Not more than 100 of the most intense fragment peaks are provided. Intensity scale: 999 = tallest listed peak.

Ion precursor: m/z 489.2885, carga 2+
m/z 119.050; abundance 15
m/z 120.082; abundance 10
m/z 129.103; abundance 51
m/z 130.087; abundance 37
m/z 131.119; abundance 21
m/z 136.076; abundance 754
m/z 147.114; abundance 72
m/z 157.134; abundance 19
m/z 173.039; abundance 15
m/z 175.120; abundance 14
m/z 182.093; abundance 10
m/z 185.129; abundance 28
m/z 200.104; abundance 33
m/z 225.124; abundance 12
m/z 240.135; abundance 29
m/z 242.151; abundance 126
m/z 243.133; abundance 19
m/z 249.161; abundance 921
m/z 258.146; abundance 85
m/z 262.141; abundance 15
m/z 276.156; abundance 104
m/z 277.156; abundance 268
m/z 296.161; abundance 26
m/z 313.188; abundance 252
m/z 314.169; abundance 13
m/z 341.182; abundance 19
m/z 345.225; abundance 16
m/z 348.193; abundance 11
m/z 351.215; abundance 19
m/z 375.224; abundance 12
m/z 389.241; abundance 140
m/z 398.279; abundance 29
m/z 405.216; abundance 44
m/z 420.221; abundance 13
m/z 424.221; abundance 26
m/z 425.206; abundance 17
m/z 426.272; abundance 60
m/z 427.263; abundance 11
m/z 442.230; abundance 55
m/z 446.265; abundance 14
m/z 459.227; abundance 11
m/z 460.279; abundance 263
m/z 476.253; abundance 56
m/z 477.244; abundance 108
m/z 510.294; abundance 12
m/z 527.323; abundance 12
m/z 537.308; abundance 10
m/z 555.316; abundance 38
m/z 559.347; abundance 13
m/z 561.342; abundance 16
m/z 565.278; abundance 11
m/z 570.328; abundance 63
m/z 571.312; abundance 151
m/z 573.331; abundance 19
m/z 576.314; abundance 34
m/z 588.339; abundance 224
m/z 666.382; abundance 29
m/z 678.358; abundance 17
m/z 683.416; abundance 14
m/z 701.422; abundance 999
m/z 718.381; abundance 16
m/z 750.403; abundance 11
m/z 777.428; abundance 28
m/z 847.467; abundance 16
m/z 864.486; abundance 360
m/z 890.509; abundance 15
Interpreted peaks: y(1) (147.11), y(2) (276.16), y(3) (389.24), y(4) (460.28), y(5) (588.34), y(6) (701.42), y(6)++ (351.22), y(7) (864.49), b(2) (277.16), y(1)-H2O (129.10), y(1)-NH3 (130.09), y(2)-H2O (258.15), y(5)-H2O (570.33), y(5)-NH3 (571.31), y(6)-H2O (683.42), y(7)-NH3 (847.47), a(2) (249.16), int. AL-CO (157.13), int. AL (185.13), int. QA (200.10), int. LE-H2O (225.12), int. LQ (242.15), int. LE (243.13), int. LQA (313.19), int. YLQ (405.22), int. LQAL (426.27), int. QALE (442.23), int. YLQA (476.25), imm Y (136.08)
Sequence: LYLQALEK, 0.99
PTMs: none

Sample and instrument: Origin (species): Homo sapiens. MS/MS fragmentation: HCD.